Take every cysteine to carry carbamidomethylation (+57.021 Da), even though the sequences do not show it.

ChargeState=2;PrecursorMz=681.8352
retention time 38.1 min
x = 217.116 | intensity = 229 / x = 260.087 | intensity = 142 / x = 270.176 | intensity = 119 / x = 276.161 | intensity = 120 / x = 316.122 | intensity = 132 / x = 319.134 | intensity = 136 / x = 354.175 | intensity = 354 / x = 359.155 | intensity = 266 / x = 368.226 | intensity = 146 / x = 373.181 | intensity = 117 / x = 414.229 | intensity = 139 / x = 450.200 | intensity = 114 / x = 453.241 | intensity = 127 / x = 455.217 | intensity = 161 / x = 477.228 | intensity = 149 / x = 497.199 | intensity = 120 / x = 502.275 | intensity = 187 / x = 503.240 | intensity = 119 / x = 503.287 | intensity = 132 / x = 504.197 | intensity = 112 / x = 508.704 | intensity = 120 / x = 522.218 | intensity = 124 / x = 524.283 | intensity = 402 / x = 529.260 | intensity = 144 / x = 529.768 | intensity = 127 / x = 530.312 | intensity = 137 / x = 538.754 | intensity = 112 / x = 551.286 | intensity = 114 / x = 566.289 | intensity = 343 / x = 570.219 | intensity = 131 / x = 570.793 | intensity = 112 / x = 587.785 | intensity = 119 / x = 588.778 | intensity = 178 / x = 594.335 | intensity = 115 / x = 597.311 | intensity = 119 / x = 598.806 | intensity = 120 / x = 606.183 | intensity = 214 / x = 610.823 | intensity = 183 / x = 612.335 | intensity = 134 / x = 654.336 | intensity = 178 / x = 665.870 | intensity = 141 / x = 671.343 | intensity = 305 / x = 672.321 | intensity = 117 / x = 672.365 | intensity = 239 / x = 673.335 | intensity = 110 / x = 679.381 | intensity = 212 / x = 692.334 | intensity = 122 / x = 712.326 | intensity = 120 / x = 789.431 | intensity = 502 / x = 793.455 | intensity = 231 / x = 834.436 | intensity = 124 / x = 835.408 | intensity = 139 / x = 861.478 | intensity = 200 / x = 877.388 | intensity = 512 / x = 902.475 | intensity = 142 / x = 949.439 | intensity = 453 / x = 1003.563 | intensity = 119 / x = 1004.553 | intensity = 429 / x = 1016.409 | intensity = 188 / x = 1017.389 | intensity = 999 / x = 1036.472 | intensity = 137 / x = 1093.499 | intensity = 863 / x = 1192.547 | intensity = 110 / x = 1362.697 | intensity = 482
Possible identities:
1. GLVGSDYFAVHPT (0.99)
Mods: none
Formula: C63H91N15O19
Error: -4.2 ppm
Share of listed intensity explained: 31%
Protein match: Aminopeptidase (CCNA_02933, A0A0H3CBT6)
Taxon: Caulobacter vibrioides
Neutral mass: 1361.656 Da
Residues the ladder does not order: G1-L2, P12-T13
Annotation:
x = 217.116 | intensity = 229 | annotation = y2 / x = 260.087 | intensity = 142 | annotation = internal GSD / x = 270.176 | intensity = 119 | annotation = ? / x = 276.161 | intensity = 120 | annotation = ? / x = 316.122 | intensity = 132 | annotation = ? / x = 319.134 | intensity = 136 | annotation = ? / x = 354.175 | intensity = 354 | annotation = y3 / x = 359.155 | intensity = 266 | annotation = internal VGSD / x = 368.226 | intensity = 146 | annotation = ? / x = 373.181 | intensity = 117 | annotation = ? / x = 414.229 | intensity = 139 | annotation = b5 / x = 450.200 | intensity = 114 | annotation = ? / x = 453.241 | intensity = 127 | annotation = y4 / x = 455.217 | intensity = 161 | annotation = ? / x = 477.228 | intensity = 149 | annotation = ? / x = 497.199 | intensity = 120 | annotation = internal DYFA / x = 502.275 | intensity = 187 | annotation = ? / x = 503.240 | intensity = 119 | annotation = ? / x = 503.287 | intensity = 132 | annotation = ? / x = 504.197 | intensity = 112 | annotation = ? / x = 508.704 | intensity = 120 | annotation = ? / x = 522.218 | intensity = 124 | annotation = ? / x = 524.283 | intensity = 402 | annotation = y5 / x = 529.260 | intensity = 144 | annotation = b6 / x = 529.768 | intensity = 127 | annotation = ? / x = 530.312 | intensity = 137 | annotation = ? / x = 538.754 | intensity = 112 | annotation = ? / x = 551.286 | intensity = 114 | annotation = ? / x = 566.289 | intensity = 343 | annotation = ? / x = 570.219 | intensity = 131 | annotation = ? / x = 570.793 | intensity = 112 | annotation = ? / x = 587.785 | intensity = 119 | annotation = y11-18^2 / x = 588.778 | intensity = 178 | annotation = ? / x = 594.335 | intensity = 115 | annotation = ? / x = 597.311 | intensity = 119 | annotation = ? / x = 598.806 | intensity = 120 | annotation = ? / x = 606.183 | intensity = 214 | annotation = ? / x = 610.823 | intensity = 183 | annotation = ? / x = 612.335 | intensity = 134 | annotation = ? / x = 654.336 | intensity = 178 | annotation = ? / x = 665.870 | intensity = 141 | annotation = ? / x = 671.343 | intensity = 305 | annotation = y6 / x = 672.321 | intensity = 117 | annotation = ? / x = 672.365 | intensity = 239 | annotation = ? / x = 673.335 | intensity = 110 | annotation = parent-17^2 / x = 679.381 | intensity = 212 | annotation = ? / x = 692.334 | intensity = 122 | annotation = b7 / x = 712.326 | intensity = 120 | annotation = ? / x = 789.431 | intensity = 502 | annotation = ? / x = 793.455 | intensity = 231 | annotation = ? / x = 834.436 | intensity = 124 | annotation = ? / x = 835.408 | intensity = 139 | annotation = ? / x = 861.478 | intensity = 200 | annotation = ? / x = 877.388 | intensity = 512 | annotation = ? / x = 902.475 | intensity = 142 | annotation = ? / x = 949.439 | intensity = 453 | annotation = y8 / x = 1003.563 | intensity = 119 | annotation = ? / x = 1004.553 | intensity = 429 | annotation = ? / x = 1016.409 | intensity = 188 | annotation = ? / x = 1017.389 | intensity = 999 | annotation = ? / x = 1036.472 | intensity = 137 | annotation = y9 / x = 1093.499 | intensity = 863 | annotation = y10 / x = 1192.547 | intensity = 110 | annotation = y11 / x = 1362.697 | intensity = 482 | annotation = ?

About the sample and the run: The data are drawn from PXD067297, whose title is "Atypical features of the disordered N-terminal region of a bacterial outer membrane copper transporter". Origin (species): Caulobacter vibrioides NA1000. Conditions of this sample: strain: NA1000; medium: PYE. Protein cleavage by trypsin. Spectrometer: timsTOF Pro.